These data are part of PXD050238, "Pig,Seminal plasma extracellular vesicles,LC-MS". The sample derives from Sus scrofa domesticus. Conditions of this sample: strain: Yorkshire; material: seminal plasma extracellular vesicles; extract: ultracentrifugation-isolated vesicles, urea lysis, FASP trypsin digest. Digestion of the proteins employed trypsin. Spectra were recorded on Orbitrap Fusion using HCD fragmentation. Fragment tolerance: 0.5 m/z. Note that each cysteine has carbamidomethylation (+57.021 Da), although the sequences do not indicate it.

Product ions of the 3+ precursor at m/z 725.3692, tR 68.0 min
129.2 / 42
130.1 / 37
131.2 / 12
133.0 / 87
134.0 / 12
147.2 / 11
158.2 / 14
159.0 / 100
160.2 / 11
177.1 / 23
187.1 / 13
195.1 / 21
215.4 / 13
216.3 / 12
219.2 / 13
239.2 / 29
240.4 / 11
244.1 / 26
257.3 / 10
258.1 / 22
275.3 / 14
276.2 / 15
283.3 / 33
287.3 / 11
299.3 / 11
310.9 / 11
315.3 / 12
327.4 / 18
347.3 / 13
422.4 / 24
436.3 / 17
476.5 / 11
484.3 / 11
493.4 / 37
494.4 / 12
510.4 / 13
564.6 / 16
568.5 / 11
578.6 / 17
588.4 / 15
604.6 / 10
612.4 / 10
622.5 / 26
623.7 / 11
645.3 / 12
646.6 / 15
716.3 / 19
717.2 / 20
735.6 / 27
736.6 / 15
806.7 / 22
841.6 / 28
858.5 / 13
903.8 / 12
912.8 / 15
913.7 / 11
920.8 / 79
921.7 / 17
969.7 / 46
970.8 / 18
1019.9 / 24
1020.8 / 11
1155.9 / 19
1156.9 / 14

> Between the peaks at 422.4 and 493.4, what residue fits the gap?
The residue mass of alanine (A) is 71.0, which matches the gap of 71.0.

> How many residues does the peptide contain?
21 residues in total.

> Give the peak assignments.
| m/z | ion |
|---|---|
| 159.0 | imm(W) |
| 920.8 | y8 |
| 969.7 | b11 |
| 129.2 | b2 |
| 493.4 | y4 |
| 841.6 | b9 or b17^2 |
| 735.6 | y6 |
| 622.5 | y5 |
| 1019.9 | y9 |
| 422.4 | y3 |
| 806.7 | y7 |
| 717.2 | y13^2 |
| 1155.9 | b12 |
| 970.8 | b11 M+1 |
| 327.4 | b4-H2O |
| 921.7 | y8 M+1 |
| 578.6 | b12^2 |
| 736.6 | y6 M+1 |
| 912.8 | b10 |
| 588.4 | b6 |
| 275.3 | y2 |
| 1156.9 | b12 M+1 |
| 494.4 | y4 M+1 |
| 913.7 | b10 M+1 |
| 476.5 | y4-NH3 or b11-H2O^2 |
| 147.2 | y1 |
| 1020.8 | y9 M+1 |
| 604.6 | y5-H2O |
| 257.3 | y2-H2O |

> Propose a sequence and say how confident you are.
  GATDDKGPVAGWVNALEAFQK [99%]

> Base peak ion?
The identity of the m/z 159.0 peak is imm(W): the immonium ion of tryptophan.

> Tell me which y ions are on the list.
y1, y2, y3, y4, y5, y6, y7, y8, y9 and y13.

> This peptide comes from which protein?
Cytosolic non-specific dipeptidase (CNDP2, F1SNL7), residues 129 to 149; number of other genes with the same peptide: 1.